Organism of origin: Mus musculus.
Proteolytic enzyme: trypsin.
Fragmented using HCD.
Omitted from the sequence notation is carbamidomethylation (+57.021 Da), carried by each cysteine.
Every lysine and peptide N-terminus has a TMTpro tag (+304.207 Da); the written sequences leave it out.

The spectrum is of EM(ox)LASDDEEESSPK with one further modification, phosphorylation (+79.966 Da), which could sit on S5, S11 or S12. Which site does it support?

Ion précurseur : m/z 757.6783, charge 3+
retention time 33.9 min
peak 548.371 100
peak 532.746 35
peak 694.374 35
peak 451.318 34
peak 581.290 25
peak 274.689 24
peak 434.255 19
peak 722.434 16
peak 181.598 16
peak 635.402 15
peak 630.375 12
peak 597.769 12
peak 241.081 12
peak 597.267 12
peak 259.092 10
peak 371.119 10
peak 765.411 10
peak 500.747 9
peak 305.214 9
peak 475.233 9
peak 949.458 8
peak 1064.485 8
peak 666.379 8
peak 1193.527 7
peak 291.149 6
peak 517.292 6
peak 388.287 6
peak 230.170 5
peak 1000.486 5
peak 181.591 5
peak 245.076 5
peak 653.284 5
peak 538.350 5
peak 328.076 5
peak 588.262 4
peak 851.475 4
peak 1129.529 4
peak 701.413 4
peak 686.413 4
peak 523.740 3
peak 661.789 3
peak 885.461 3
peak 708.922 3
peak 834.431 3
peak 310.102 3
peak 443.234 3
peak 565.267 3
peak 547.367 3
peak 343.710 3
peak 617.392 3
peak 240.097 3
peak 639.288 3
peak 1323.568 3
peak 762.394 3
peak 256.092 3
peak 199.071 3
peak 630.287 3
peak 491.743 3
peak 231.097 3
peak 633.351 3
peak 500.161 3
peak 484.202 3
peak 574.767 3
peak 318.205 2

S5 carries the modification: EM(ox)LAS(ph)DDEEESSPK. It is S5, and not S11, that fits y4 at 722.434 and y5 at 851.475. Placement on S5 fits y3 at 635.402, y4 at 722.434 and y5 at 851.475; placement on S12 does not.

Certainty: 0.99
Peaks accounted for: 231.097: internal-EE-CO, 241.081: internal-EE-H2O, 245.076: internal-DE, 259.092: internal-EE, 274.689: y2++, 305.214: cleaved tag, 318.205: y3++, 434.255: b1, 451.318: y1, 517.292: b2-CH4SO, 548.371: y2, 581.290: b2, 617.392: y3-H2O, 630.375: b3-CH4SO, 635.402: y3, 666.379: a3, 694.374: b3, 701.413: b4-CH4SO, 722.434: y4, 765.411: b4, 834.431: b5-H3PO4, 851.475: y5, 949.458: b6-H3PO4, 1064.485: b7-H3PO4, 1193.527: b8-H3PO4